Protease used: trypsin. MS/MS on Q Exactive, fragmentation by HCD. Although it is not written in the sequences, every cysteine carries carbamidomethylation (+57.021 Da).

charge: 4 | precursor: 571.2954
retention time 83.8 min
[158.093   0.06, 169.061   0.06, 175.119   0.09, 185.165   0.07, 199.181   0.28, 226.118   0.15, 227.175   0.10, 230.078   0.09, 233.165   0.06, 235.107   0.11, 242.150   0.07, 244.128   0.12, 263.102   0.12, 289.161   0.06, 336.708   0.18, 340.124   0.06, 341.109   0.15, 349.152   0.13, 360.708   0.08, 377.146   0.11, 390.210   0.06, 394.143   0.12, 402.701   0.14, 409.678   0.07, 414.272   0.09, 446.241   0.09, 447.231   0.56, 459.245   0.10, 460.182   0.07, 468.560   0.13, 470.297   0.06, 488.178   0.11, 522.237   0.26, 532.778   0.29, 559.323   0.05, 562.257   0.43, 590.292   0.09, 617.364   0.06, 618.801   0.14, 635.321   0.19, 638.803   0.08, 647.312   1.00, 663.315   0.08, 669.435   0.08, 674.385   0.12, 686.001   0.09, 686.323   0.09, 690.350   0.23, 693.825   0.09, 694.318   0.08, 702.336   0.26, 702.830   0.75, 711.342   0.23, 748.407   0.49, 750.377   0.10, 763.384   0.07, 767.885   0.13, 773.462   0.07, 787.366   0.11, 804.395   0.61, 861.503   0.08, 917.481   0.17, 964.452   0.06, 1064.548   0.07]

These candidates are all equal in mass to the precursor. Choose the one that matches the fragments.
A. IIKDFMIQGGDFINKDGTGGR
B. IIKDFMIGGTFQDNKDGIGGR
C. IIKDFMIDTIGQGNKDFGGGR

Answer: A

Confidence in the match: high
Explained peaks:
158.093 y_1-NH3+
175.119 y_1+
199.181 a_2+
227.175 b_2+
230.078 internal GGD
235.107 internal DF-CO
242.150 internal IQ
244.128 internal KD
263.102 internal DF
289.161 y_3+
377.146 internal GGDF
390.210 y_4+
394.143 internal DFM
402.701 y_8++
447.231 y_5+
459.245 y_9++
470.297 b_4+
522.237 internal KDFM
532.778 y_10++
562.257 y_6+
590.292 y_11++
617.364 b_5+
618.801 y_12++
638.803 y_13-NH3++
647.312 y_13++
686.001 y_19+++
690.350 y_7+
702.336 y_14-H2O++
702.830 y_14-NH3++
711.342 y_14++
748.407 b_6+
767.885 y_15++
787.366 y_8-NH3+
804.395 y_8+
917.481 y_9+
964.452 y_18++
1064.548 y_10+